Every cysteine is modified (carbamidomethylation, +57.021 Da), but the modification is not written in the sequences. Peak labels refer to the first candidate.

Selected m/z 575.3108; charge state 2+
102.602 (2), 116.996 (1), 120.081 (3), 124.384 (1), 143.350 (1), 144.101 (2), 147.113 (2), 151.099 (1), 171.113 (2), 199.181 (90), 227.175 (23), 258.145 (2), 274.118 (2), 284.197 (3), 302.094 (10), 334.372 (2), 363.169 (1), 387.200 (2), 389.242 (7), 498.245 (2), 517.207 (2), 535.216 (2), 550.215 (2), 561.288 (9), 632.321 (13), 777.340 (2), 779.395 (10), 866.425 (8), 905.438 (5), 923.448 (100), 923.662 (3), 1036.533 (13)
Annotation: 120.08 is imm. F; 147.11 is y(1); 171.11 is int(IG); 199.18 is a(2); 227.18 is b(2); 258.15 is y(2)-H2O; 284.20 is b(3); 363.17 is int(GSFA); 389.24 is y(3); 561.29 is y(5); 632.32 is y(6); 779.40 is y(7); 866.43 is y(8); 905.44 is y(9)-H2O; 923.45 is y(9); 1036.53 is y(10)
Interpretation: IIGSFAGDLEK
Estimated probability: 0.99
Other possibilities: -
Modified residues: none
Calculated monoisotopic mass: 1148.6077 Da
Error: -0.6 ppm
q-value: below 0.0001
Order not fixed by the main ion series: G7-D8, L9-E10

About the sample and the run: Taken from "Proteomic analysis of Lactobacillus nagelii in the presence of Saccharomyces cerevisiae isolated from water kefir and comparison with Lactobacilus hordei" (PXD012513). Sample details: organism: Liquorilactobacillus hordei; strain: TMW 1.1822; material: whole culture cells; treatment: none (single culture); time: 10 hour; medium: water kefir medium. Digestion protease: trypsin. Fragment spectra were generated by HCD and measured on Q Exactive HF.